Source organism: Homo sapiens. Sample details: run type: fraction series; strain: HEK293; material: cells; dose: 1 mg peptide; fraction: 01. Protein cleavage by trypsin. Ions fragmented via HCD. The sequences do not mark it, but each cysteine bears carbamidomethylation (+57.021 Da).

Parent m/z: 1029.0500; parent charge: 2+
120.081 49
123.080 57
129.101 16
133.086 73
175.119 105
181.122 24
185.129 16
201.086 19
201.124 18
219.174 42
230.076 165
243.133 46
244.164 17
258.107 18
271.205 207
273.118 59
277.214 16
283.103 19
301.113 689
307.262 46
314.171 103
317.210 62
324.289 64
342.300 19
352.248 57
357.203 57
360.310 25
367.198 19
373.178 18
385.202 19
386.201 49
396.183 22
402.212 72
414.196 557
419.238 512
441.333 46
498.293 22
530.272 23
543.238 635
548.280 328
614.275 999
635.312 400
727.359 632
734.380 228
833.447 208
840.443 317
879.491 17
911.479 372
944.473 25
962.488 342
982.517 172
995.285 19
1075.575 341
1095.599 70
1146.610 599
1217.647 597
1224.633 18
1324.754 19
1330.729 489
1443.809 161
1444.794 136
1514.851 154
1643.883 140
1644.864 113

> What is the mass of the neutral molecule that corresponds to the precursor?
In daltons, 2056.085, from (m/z − 1.00728) × 2.

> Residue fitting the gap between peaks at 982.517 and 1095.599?
The spacing comes out at 113.082. That corresponds to leucine or isoleucine (L/I), residue mass 113.084.

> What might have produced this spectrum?
[Carbamyl]-GEAIEAILAALEVVSEPFR (99%)

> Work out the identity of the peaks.
y1 +R: 175.119
y3 +PF: 419.238
y4 +E: 548.280
y5 +S: 635.312
y6 +V: 734.380
y7 +V: 833.447
y8 +E: 962.488
y9 +L: 1075.575
y10 +A: 1146.610
y11 +A: 1217.647
y12 +L: 1330.729
y13 +I: 1443.809
y14 +A: 1514.851
y15 +E: 1643.883
b2 +[Carbamyl]-GE: 230.076
b3 +A: 301.113
b4 +I: 414.196
b5 +E: 543.238
b6 +A: 614.275
b7 +I: 727.359
b8 +L: 840.443
b9 +A: 911.479
b10 +A: 982.517
b11 +L: 1095.599
b12 +E: 1224.633
y3-NH3: 402.212
y4-H2O: 530.272
y8-H2O: 944.473
b3-H2O: 283.103
b4-H2O: 396.183
a3: 273.118
a4: 386.201
internal AI: 185.129
internal EA: 201.086
internal IE: 243.133
internal EAI: 314.171
imm F: 120.081

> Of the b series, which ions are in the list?
b2, b3, b4, b5, b6, b7, b8, b9, b10, b11 and b12.

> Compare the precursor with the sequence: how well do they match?
Referenced to the computed m/z of 1029.0493, the error is +0.7 ppm.

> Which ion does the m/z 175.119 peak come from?
The peak at m/z 175.119 is y1: the last residue (R), charge 1+.

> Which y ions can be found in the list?
y1, y3, y4, y5, y6, y7, y8, y9, y10, y11, y12, y13, y14 and y15.